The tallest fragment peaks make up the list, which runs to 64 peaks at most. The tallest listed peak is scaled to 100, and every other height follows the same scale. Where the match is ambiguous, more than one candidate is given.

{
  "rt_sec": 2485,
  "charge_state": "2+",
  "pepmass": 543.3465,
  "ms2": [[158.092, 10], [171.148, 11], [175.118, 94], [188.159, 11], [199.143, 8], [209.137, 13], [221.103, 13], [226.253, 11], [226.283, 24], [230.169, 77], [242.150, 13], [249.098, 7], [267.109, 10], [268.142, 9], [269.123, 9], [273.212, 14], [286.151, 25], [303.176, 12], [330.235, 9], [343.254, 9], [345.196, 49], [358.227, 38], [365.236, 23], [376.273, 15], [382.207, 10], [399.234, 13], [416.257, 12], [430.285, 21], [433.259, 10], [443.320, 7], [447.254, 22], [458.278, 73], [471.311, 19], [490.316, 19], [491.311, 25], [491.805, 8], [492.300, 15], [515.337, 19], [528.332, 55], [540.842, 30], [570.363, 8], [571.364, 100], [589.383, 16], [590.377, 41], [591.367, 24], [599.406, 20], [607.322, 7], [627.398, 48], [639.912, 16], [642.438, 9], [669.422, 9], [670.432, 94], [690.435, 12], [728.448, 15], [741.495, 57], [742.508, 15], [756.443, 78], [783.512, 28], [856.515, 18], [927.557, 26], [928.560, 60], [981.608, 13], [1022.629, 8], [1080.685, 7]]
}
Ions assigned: 175.118: y1 +R, 303.176: y2 +Q, 416.257: y3 +L, 741.495: y6 +IIV, 345.196: b1 +[+229.1629]-D, 458.278: b2 +I, 571.364: b3 +I, 670.432: b4 +V, 783.512: b5 +L, 158.092: y1-NH3, 286.151: y2-NH3, 399.234: y3-NH3, 430.285: a2, 642.438: a4, 230.169: whole tag
Sequence: [+229.1629]-DIIVLQR
Probability: 99%
Not ruled out: nothing close
Elemental formula: C46[13C]4H89N12[15N]O13 | Precursor error: -2.1 ppm | Intensity explained: 42% | Backbone bonds with an ion: 6 of 6 | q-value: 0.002 | From protein: Nitric oxide synthase-interacting protein (NOSIP, Q9Y314) | Residues: 272-278 | Protein's organism: Homo sapiens | Precursor neutral mass: 1084.678 Da | Residues whose order the peaks leave open: none

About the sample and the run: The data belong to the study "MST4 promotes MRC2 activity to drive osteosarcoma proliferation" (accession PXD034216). The sample was taken from Homo sapiens. Conditions of this sample: strain: SaOS-2; material: osteosarcoma cells; tmt mix: MST4 overexpression and empty vector control, three replicates each. The proteins were cleaved with trypsin. The peptide ions were fragmented by HCD; the mass spectrometer was Orbitrap Fusion.